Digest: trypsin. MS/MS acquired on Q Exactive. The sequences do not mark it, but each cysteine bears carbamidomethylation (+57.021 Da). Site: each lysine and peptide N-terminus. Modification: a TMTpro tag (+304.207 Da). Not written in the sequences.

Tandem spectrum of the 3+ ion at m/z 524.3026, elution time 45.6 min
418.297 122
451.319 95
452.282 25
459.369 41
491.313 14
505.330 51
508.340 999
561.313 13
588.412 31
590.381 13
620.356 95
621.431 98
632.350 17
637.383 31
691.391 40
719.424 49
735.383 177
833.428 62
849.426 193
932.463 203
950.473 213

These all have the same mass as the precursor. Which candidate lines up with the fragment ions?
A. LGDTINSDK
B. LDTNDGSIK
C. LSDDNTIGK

Result: C, LSDDNTIGK. Series b and y, matched ions: 3 for A, 2 for B and 8 for C.

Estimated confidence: 0.99
Peak annotations:
y1: 451.32
y2: 508.34
b1: 418.30
b2: 505.33
b3: 620.36
b4: 735.38
b5: 849.43
b6: 950.47
y2-NH3: 491.31
b6-H2O: 932.46